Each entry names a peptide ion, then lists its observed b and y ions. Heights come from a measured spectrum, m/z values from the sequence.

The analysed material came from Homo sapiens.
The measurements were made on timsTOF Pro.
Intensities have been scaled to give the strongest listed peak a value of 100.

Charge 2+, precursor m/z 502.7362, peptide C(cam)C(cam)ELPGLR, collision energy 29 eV
#1 288.203 | 42 [y2]
#2 442.277 | 100 [y4]
#3 450.111 | 54 [b3]
#4 555.361 | 25 [y5]
#5 660.248 | 47 [b5]
#6 684.404 | 69 [y6]
#7 844.435 | 34 [y7]

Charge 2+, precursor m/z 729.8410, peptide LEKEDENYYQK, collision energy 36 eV
#1 438.235 | 100 [y3]
#2 500.271 | 79 [b4]
#3 615.298 | 55 [b5]
#4 715.341 | 70 [y5]
#5 959.411 | 67 [y7]
#6 1021.447 | 74 [b8]
#7 1088.453 | 59 [y8]
#8 1216.548 | 41 [y9]
#9 1312.569 | 76 [b10]

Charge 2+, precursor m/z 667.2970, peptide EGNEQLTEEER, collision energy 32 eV
#1 301.114 | 71 [b3]
#2 558.215 | 56 [b5]
#3 562.247 | 53 [y4]
#4 663.294 | 65 [y5]
#5 776.378 | 47 [y6]
#6 904.437 | 100 [y7]
#7 1033.480 | 47 [y8]
#8 1147.523 | 18 [y9]